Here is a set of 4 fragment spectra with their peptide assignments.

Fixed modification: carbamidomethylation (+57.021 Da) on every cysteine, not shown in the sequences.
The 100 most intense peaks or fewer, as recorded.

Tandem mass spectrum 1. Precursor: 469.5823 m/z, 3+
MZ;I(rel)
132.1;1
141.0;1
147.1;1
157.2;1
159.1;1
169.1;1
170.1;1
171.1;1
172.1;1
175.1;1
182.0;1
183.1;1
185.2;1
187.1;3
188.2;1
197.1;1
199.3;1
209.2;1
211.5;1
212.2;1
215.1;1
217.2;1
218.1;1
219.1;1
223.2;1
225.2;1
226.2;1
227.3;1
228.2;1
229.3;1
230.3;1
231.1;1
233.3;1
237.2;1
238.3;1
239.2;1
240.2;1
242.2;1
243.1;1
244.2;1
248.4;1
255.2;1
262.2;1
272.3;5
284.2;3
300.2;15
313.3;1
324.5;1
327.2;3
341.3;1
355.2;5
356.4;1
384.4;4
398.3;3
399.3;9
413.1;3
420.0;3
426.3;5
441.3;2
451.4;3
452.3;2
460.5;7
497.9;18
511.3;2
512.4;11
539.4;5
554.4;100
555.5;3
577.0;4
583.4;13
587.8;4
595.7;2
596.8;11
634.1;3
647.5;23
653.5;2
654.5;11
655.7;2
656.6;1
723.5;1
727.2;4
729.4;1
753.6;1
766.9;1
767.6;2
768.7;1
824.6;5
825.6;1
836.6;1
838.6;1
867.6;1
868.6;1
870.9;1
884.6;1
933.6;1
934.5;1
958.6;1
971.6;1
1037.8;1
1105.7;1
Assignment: IWLGVWEHNPR (confidence 0.99)
PTMs: none | Backbone bonds with an ion: 4 of 10 | Organism: Staphylococcus aureus
Explained peaks: y_6 2+ (420.0); y_8 2+ (497.9); y_9 2+ (554.4); y_10 2+ (647.5); b_2 (300.2)

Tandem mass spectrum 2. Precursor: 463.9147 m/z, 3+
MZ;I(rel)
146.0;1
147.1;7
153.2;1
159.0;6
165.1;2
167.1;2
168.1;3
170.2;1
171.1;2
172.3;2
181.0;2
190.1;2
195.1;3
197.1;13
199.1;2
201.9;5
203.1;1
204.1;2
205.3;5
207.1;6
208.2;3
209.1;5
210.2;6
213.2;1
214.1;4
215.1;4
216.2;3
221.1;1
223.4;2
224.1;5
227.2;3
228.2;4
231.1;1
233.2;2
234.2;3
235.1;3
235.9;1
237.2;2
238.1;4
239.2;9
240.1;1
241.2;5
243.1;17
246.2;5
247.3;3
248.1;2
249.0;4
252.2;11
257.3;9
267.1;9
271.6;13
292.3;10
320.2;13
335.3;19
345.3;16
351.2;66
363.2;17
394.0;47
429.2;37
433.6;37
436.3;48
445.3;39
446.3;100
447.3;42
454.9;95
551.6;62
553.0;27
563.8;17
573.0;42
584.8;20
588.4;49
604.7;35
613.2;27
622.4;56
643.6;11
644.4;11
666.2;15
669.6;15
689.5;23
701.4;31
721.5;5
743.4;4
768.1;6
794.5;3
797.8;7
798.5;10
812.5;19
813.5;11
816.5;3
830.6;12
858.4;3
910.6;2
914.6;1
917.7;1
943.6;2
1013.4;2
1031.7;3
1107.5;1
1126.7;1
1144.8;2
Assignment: EMSVLELNDLVK (confidence 0.99)
PTMs: none | Backbone bonds with an ion: 7 of 11 | Organism: Staphylococcus aureus
Explained peaks: y_1 (147.1); y_2 (246.2); y_5 (588.4); y_6 (701.4); y_6 2+ (351.2); y_7 (830.6); y_8 (943.6); b_6 (689.5); b_6 2+ (345.3); b_9 (1031.7); b_10 2+ (573.0); b_11 2+ (622.4); y_7-H2O (812.5); b_2-H2O (243.1); b_4-H2O (429.2); b_10-H2O 2+ (563.8); a_3 (320.2); y_7-H2O iso1 (813.5)

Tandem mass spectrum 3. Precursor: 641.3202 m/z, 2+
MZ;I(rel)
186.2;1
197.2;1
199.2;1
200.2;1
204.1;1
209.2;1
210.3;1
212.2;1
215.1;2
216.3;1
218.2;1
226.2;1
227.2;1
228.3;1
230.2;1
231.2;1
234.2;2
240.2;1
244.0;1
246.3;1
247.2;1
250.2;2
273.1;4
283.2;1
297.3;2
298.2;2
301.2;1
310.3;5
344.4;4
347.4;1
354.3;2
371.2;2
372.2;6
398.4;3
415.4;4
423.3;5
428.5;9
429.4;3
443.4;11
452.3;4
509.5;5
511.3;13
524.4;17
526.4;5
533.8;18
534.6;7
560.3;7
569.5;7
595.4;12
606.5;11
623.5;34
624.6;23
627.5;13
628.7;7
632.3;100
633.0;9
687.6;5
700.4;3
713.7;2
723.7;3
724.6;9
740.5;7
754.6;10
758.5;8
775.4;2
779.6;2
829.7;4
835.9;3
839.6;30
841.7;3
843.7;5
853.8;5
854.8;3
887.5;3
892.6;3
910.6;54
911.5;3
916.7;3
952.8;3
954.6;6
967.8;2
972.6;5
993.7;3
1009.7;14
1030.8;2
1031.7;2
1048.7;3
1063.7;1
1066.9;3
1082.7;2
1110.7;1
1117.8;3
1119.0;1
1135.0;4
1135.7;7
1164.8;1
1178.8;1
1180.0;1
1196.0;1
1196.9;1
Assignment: GSQVADEATIYK (confidence 0.99)
PTMs: none | Backbone bonds with an ion: 10 of 11 | Organism: Staphylococcus aureus
Explained peaks: y_2 (310.3); y_3 (423.3); y_4 (524.4); y_5 (595.4); y_6 (724.6); y_7 (839.6); y_8 (910.6); y_9 (1009.7); y_10 2+ (569.5); b_3 (273.1); b_4 (372.2); b_5 (443.4); b_8 (758.5); b_10 (972.6); b_11 (1135.7); y_8-H2O (892.6); b_4-H2O (354.3); b_8-H2O (740.5); b_10-H2O (954.6); a_4 (344.4); a_5 (415.4); precursor-H2O 2+ (632.3); y_8 iso1 (911.5)

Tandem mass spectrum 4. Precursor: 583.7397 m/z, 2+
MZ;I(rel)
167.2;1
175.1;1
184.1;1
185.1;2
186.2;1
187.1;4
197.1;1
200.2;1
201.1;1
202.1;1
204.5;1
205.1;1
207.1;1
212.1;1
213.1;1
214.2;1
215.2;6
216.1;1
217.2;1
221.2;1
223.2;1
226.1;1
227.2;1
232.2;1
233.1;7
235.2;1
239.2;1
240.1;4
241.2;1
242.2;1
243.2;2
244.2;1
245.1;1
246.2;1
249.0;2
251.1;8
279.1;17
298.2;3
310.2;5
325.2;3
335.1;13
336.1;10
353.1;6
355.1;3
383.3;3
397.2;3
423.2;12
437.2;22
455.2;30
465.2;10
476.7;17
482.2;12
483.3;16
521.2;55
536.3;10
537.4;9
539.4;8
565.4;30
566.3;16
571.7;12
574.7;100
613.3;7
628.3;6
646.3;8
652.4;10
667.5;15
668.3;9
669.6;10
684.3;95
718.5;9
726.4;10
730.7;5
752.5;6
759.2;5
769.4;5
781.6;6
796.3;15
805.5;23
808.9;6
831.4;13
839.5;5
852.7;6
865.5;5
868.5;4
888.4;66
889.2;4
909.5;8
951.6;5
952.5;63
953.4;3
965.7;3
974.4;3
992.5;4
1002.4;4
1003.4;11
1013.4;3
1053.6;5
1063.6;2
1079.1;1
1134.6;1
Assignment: YDGFYWCR (confidence 0.99)
PTMs: only the fixed ones | Backbone bonds with an ion: 7 of 7 | Organism: Staphylococcus aureus
Explained peaks: y_1 (175.1); y_2 (335.1); y_3 (521.2); y_4 (684.3); y_5 (831.4); y_6 (888.4); y_7 (1003.4); b_2 (279.1); b_4 (483.3); b_5 (646.3); b_7 (992.5); b_4-H2O (465.2); b_5-H2O (628.3); b_7-H2O (974.4); a_2 (251.1); a_4 (455.2); precursor-H2O 2+ (574.7); y_6 iso1 (889.2)

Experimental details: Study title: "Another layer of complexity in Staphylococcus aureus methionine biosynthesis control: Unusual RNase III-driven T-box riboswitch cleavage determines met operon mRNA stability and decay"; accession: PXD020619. The biological source of the sample is Staphylococcus aureus subsp. aureus str. Newman. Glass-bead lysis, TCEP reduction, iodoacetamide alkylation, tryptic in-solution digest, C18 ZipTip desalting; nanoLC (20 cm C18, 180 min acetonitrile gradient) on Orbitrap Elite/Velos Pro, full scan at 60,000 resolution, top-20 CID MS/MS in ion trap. The digest was prepared with trypsin. Fragment m/z values are accurate only to about 0.5.